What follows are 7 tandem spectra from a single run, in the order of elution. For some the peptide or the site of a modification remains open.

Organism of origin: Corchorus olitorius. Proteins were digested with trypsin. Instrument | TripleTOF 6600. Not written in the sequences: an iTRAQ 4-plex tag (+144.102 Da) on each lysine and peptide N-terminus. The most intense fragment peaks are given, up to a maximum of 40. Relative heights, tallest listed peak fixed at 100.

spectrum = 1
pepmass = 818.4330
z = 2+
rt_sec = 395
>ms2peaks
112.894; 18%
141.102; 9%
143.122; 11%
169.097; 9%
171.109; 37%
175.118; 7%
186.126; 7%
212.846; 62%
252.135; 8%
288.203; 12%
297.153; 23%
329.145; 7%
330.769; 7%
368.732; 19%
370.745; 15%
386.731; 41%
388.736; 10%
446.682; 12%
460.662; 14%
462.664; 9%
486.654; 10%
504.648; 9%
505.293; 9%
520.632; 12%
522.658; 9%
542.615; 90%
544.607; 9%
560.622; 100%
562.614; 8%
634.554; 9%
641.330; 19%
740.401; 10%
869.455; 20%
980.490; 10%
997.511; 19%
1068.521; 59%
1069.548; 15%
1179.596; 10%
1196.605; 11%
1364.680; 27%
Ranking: no confident match

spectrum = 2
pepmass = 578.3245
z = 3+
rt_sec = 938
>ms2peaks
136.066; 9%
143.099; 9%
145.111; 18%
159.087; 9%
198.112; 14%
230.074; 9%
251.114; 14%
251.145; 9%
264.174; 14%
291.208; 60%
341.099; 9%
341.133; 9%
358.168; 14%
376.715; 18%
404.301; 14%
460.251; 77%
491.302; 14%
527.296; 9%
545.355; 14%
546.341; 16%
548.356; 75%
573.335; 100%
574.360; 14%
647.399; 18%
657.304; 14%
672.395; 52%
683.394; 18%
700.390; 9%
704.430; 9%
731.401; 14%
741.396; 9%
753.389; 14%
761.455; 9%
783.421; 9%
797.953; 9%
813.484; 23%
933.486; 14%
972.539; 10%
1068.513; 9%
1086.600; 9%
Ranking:
1. SVELVQGDGGVGSIK (confidence 98%)
Elemental formula: C69[13C]6H129N19[15N]2O25; Monoisotopic mass: 1731.9610 Da; Error: -5.4 ppm; Explained intensity: 61%; Backbone bonds with an ion: 10 of 14
Fragment annotation: 291.208: y1; 404.301: y2; 548.356: y4; 647.399: y5; 704.430: y6; 761.455: y7; 933.486: y9; 460.251: b3; 573.335: b4; 672.395: b5; 972.539: b8; 783.421: b6-NH3; 1068.513: b10-H2O; 230.074: int(GDG); 145.111: whole tag

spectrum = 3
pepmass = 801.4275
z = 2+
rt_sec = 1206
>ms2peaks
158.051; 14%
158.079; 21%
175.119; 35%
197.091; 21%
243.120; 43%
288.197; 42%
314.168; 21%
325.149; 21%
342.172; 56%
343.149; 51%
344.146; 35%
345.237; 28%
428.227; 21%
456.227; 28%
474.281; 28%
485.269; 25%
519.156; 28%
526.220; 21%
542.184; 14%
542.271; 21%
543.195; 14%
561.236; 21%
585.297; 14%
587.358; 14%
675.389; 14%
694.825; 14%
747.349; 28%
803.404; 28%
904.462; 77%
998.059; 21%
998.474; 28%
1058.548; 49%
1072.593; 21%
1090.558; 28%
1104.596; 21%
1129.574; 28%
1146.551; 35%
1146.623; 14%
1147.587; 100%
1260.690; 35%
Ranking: no reliable match

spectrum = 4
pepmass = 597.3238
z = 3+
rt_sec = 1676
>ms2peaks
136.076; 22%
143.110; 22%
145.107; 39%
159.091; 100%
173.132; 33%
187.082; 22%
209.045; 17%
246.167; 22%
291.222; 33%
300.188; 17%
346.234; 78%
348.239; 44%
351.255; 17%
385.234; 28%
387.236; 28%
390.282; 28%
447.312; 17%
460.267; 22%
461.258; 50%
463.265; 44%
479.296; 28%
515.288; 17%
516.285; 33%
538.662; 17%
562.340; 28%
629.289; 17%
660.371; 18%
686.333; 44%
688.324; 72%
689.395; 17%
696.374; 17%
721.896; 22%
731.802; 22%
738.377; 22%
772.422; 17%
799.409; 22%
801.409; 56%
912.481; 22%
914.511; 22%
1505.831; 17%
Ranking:
1. EIENGILWEVDGK (confidence 90%)
Elemental formula: C75[13C]6H128N18[15N]2O25; Monoisotopic mass: 1788.9501 Da; Error: -0.3 ppm; Explained intensity: 31%; Backbone bonds with an ion: 6 of 12
Fragment annotation: 291.222: y1; 348.239: y2; 463.265: y3; 562.340: y4; 387.236: b2; 516.285: b3; 246.167: a1; 159.091: W immonium; 145.107: whole tag

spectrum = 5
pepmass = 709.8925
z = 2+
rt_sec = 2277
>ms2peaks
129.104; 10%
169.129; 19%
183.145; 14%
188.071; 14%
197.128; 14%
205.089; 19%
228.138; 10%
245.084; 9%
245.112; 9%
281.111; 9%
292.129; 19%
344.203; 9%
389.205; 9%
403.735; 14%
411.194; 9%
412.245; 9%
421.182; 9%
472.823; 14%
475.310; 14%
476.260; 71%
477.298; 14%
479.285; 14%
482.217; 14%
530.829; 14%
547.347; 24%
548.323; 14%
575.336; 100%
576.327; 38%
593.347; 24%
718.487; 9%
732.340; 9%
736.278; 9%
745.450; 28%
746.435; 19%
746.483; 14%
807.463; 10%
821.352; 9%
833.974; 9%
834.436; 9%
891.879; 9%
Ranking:
1. SPFVVAPVVSSW (confidence 80%)
Fragment annotation: 205.089: y1; 292.129: y2; 476.260: b3; 575.336: b4; 745.450: b6

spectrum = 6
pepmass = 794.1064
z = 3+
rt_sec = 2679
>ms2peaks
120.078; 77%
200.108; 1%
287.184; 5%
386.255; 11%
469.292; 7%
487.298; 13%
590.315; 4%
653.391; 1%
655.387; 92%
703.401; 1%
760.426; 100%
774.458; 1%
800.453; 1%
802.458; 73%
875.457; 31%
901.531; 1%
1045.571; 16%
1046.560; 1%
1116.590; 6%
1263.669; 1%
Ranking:
1. MSGGGLKSMLASAVVAGVTEAR (confidence 60%)
Fragment annotation: 703.401: y7; 802.458: y8; 901.531: y9

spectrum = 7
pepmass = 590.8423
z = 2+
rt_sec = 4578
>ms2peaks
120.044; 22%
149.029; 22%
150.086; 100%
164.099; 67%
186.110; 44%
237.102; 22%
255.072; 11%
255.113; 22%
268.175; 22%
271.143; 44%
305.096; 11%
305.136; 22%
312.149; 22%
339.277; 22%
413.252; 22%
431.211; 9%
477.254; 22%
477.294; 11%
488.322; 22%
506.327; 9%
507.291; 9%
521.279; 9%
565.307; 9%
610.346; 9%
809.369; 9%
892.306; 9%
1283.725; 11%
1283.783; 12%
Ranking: not identified